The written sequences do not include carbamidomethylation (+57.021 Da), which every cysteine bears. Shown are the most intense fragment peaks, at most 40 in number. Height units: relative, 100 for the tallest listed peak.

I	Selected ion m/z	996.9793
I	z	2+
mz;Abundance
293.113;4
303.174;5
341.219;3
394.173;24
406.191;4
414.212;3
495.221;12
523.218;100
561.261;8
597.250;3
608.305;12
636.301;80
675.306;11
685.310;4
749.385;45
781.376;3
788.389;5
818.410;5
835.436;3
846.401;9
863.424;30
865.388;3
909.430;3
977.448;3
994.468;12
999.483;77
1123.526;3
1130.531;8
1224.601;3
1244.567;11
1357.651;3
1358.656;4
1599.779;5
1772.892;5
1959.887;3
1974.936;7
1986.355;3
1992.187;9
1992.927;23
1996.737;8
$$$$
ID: no reliable match
Measured neutral mass: 1991.944 Da

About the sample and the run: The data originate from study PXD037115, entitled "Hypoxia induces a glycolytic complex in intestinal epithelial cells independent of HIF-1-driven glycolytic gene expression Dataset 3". This one is from Homo sapiens. Recorded for this sample: strain: Caco-2; material: cells. Peptides were generated by digestion with trypsin. Tandem mass spectra were obtained on Q Exactive. Fragment peaks have been charge-reduced to 1+ wherever their charge could be determined.